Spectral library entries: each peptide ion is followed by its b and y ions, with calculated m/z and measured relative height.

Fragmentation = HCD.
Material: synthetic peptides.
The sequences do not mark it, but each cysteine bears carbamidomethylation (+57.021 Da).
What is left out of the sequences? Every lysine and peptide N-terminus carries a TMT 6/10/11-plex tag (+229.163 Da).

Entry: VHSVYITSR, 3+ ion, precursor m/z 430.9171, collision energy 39
175.119 ... 34 y1
233.652 ... 100 b2++
262.151 ... 11 y2
277.168 ... 52 b3++
326.703 ... 5 b4++
329.239 ... 97 b1
363.199 ... 55 y3
466.298 ... 67 b2
476.283 ... 52 y4
553.330 ... 39 b3
639.346 ... 71 y5
652.398 ... 8 b4
738.414 ... 8 y6
815.461 ... 2 b5
825.446 ... 5 y7

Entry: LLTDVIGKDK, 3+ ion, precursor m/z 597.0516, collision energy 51
343.254 ... 72 b1
376.276 ... 52 y1
453.295 ... 2 y4++
456.338 ... 30 b2
491.303 ... 15 y2
509.837 ... 1 y5++
557.386 ... 10 b3
559.371 ... 2 y6++
672.413 ... 100 b4
771.481 ... 14 b5
848.561 ... 1 y3
884.565 ... 3 b6
905.582 ... 5 y4
941.587 ... 2 b7
1018.666 ... 2 y5

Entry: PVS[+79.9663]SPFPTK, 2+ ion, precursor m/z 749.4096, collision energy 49
327.223 ... 9 b1
376.276 ... 79 y1
426.291 ... 37 b2
477.323 ... 23 y2
574.376 ... 100 y3
721.445 ... 12 y4
818.497 ... 12 y5

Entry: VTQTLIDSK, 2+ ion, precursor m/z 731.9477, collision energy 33
329.239 ... 52 b1
376.276 ... 12 y1
430.286 ... 18 b2
463.308 ... 100 y2
558.345 ... 16 b3
578.335 ... 24 y3
659.393 ... 16 b4
691.419 ... 19 y4
772.477 ... 18 b5
804.503 ... 12 y5
885.561 ... 10 b6
905.551 ... 11 y6
1000.588 ... 33 b7
1033.609 ... 5 y7
1087.620 ... 2 b8
1134.657 ... 23 y8

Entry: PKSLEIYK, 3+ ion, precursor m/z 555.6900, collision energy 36
342.744 ... 11 b2++
376.276 ... 47 y1
386.260 ... 31 b3++
442.802 ... 35 b4++
491.295 ... 2 y6++
507.323 ... 100 b5++
539.339 ... 57 y2
563.865 ... 41 b6++
645.397 ... 13 b7++
652.423 ... 40 y3
669.924 ... 6 y7++
684.481 ... 3 b2
771.513 ... 3 b3
781.466 ... 34 y4
884.597 ... 3 b4
894.550 ... 12 y5
981.582 ... 15 y6
1013.640 ... 18 b5
1126.724 ... 9 b6
1289.787 ... 4 b7

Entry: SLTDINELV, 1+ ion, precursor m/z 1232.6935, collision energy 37
317.202 ... 26 b1
430.286 ... 18 b2
531.334 ... 10 b3
646.361 ... 100 b4
759.445 ... 12 b5
873.488 ... 15 b6
1002.531 ... 14 b7
1115.615 ... 3 b8